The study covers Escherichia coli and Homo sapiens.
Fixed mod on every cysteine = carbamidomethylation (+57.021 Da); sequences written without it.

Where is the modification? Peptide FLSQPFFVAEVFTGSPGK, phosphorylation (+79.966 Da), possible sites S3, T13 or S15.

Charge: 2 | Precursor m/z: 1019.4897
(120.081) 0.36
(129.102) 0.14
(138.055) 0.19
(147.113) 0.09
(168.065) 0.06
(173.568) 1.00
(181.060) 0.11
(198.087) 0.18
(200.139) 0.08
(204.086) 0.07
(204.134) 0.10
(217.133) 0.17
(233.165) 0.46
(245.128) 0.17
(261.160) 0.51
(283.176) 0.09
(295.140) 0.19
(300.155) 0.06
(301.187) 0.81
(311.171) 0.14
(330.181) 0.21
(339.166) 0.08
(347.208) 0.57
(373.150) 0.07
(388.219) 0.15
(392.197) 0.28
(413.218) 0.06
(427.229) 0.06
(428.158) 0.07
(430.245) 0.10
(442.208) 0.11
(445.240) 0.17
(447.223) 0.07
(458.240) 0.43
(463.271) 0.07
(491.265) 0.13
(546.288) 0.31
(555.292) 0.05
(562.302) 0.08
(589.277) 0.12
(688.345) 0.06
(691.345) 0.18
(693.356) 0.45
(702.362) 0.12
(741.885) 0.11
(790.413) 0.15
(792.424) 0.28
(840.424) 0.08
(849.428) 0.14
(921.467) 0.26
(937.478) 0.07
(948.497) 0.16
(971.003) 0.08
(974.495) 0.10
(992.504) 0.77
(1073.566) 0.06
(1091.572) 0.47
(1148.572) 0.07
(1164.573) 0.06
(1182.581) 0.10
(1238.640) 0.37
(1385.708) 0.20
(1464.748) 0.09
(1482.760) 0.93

Placement on S3 fits y10 at 992.504, y11 at 1091.572 and y14 at 1482.760; placement on T13 does not. A modification at S3 accounts for y10 at 992.504, y11 at 1091.572 and y14 at 1482.760, whereas one at S15 does not. The site is S3, and the peptide is written FLS(ph)QPFFVAEVFTGSPGK.

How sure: very strong, 99%
Interpreted peaks:
1482.760  y14
301.187  y3
992.504  y10
261.160  b2
1091.572  y11
233.165  a2
693.356  y7
458.240  b4-H3PO4
1238.640  y12
120.081  imm(F)
546.288  y6
392.197  int. PFF
792.424  y8
921.467  y9
330.181  b3-H3PO4
1385.708  y13
295.140  int. FF
691.345  int. PFFVAE
445.240  y5
217.133  int. PF-CO
245.128  int. PF
948.497  b8-H3PO4
388.219  y4
129.102  y1-H2O
849.428  b7-H3PO4
491.265  int. PFFV
702.362  b6-H3PO4
741.885  y14²⁺
204.134  y2
974.495  y10-H2O
147.113  y1
283.176  y3-H2O
1464.748  y14-H2O
562.302  int. PFFVA
840.424  y16-H3PO4²⁺
1148.572  b10-H3PO4
428.158  b3
447.223  int. FVAE
427.229  y5-H2O
300.155  int. VAE
1073.566  y11-H2O
555.292  b5-H3PO4